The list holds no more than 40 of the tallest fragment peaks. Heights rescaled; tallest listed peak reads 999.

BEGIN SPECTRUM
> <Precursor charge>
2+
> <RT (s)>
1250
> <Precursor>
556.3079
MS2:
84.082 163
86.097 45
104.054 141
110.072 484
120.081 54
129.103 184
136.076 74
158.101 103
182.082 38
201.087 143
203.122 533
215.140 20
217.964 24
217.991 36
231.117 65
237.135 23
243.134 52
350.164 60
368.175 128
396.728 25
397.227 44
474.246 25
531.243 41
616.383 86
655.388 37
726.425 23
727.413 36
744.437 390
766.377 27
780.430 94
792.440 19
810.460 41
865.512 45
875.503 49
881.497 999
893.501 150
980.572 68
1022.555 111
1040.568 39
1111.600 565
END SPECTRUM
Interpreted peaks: 84.08 (imm(K-NH3)) | 86.10 (imm(L/I)) | 104.05 (imm(M)) | 110.07 (imm(H)) | 201.09 (y2-H2O) | 203.12 (a2) | 215.14 (int(LE-CO)) | 231.12 (b2) | 237.14 (int(VH)) | 243.13 (int(LE)) | 350.16 (b3-H2O) | 368.18 (b3) | 616.38 (y5) | 726.43 (y6-H2O) | 727.41 (y6-NH3) | 744.44 (y6) | 780.43 (b6) | 875.50 (b7-H2O) | 881.50 (y7) | 980.57 (y8) | 1022.56 (b8) | 1111.60 (parent)
Best candidate: MVHQRKLEA
Assignment confidence: 99%
Elemental formula: C47H82N16O13S
Theoretical neutral mass: 1110.5968 Da
Precursor mass error: +4.0 ppm
Explained intensity: 81%
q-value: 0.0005
Organism: Homo sapiens
Order not shown by the fragments: R5-K6, L7-E8

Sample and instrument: Organism: Homo sapiens. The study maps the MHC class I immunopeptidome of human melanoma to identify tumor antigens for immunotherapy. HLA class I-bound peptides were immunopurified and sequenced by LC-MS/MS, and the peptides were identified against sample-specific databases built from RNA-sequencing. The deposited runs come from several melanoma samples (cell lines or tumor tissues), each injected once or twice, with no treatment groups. Conditions of this sample: extract: MHC class I immunoprecipitated peptides. These are peptides measured without any protease digest. Data were collected on orbitrap.